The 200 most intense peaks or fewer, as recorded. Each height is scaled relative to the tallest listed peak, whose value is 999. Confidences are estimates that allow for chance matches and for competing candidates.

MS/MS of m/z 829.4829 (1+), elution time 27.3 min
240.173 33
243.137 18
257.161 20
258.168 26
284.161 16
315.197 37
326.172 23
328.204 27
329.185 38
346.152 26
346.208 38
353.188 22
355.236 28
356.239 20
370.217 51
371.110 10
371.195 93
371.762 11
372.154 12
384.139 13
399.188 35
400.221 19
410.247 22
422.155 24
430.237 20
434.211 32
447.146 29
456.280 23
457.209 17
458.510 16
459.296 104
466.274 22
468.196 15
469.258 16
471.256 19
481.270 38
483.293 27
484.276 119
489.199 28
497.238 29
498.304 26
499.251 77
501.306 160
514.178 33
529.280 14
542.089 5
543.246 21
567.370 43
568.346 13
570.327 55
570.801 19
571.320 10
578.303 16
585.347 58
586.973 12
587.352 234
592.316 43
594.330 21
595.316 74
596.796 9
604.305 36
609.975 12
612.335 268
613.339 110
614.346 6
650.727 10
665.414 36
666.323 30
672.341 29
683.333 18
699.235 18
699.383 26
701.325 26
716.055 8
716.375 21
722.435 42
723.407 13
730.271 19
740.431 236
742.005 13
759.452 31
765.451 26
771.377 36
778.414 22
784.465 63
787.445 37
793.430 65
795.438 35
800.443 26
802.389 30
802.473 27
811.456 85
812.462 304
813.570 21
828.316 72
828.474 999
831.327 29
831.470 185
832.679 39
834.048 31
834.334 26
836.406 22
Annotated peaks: parent-17 (812.462), b6 (612.335), b7 (740.431), y6 (587.352), b5 (484.276), b6+i (613.339), y4 (459.296), b4 (371.195), parent-18 (811.456), b6-17 (595.316), y6-17 (570.327), y3 (346.208), y3-18 (328.204), a5 (456.280), b5-18 (466.274), b4-18 (353.188), b6-18 (594.330), internal-QK (257.161), b2 (243.137), b7-17 (723.407), b6+2i (614.346)
Plausible peptides: {"LEGALQKA": "60%", "ELQLQKA": "40%"}
The evidence is split between these peptides.
Precursor neutral mass: 828.476 Da

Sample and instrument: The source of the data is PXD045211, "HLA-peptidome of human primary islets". The sample analysed here came from Homo sapiens. Sample conditions: material: pancreatic islets; clinical group: non-diabetic donor; treatment: none (untreated); extract: HLA class I-bound peptides (W6/32 immunoprecipitation). Peptides analyzed as is, no protease digest. Mass spectrometer: timsTOF SCP.